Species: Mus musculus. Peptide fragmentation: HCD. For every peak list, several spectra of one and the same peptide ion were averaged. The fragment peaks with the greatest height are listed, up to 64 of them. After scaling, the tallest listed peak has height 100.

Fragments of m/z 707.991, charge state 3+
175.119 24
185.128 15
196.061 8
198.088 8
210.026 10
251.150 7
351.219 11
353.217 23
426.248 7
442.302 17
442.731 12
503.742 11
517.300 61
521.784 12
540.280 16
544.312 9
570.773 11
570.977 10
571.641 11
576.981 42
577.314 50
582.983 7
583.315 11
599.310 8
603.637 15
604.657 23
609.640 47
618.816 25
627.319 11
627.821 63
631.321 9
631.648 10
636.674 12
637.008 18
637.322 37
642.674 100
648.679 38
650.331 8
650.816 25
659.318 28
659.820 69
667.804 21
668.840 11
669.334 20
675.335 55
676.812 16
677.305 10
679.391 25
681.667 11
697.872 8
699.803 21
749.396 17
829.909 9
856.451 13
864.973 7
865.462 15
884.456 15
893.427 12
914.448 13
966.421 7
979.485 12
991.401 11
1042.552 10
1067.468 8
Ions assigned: 175.119 -> y1, 679.391 -> y6, 517.300 -> y9++, 829.909 -> y15++, 609.640 -> y17+++, 864.973 -> y17-H3PO4++, 198.088 -> b3-H3PO4, 991.401 -> b11-H3PO4, 675.335 -> parent-H3PO4+++
ID: GGT(ph)PAGSTRGS(ph)PTRPNPPVR
Confidence: 70%
Runners-up: GGT(ph)PAGS(ph)TRGSPTRPNPPVR 10%; GGT(ph)PAGST(ph)RGSPTRPNPPVR 5%; something unlisted 15%
The site of the modification is ambiguous.
Taxon: Mus musculus